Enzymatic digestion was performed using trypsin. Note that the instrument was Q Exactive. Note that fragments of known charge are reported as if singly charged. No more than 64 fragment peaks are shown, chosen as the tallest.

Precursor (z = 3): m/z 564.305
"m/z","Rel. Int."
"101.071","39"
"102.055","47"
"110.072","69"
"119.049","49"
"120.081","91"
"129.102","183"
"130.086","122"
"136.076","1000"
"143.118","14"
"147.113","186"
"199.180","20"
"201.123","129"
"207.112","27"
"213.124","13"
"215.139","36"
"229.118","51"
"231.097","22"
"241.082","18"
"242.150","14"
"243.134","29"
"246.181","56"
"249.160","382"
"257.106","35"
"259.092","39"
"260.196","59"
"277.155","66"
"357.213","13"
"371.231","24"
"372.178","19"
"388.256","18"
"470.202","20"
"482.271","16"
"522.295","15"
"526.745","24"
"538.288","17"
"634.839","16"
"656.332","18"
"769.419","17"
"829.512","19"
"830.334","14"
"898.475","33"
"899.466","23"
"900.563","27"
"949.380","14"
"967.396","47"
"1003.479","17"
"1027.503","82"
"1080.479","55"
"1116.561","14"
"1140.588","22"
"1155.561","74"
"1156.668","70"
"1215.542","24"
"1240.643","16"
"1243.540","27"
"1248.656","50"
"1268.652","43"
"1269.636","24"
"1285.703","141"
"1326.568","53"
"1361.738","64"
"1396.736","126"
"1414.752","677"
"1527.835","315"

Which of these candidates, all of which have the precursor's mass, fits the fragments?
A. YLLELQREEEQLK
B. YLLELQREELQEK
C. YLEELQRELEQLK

Best fit: C

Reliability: 99%
Peaks accounted for: 101.07 is imm. Q, 102.06 is imm. E, 129.10 is y1-18, 130.09 is y1-17, 136.08 is imm. Y, 147.11 is y1, 215.14 is int LE-28, 231.10 is int EE-28, 241.08 is int EE-18, 242.15 is int LQ, 243.13 is int LE, 249.16 is a2, 259.09 is int EE, 260.20 is y2, 277.16 is b2, 371.23 is y3-17, 372.18 is int LEE, 388.26 is y3, 522.30 is y8^2+, 634.84 is y10-17^2+, 1156.67 is y9, 1285.70 is y10, 1396.74 is y11-18, 1414.75 is y11, 1527.84 is y12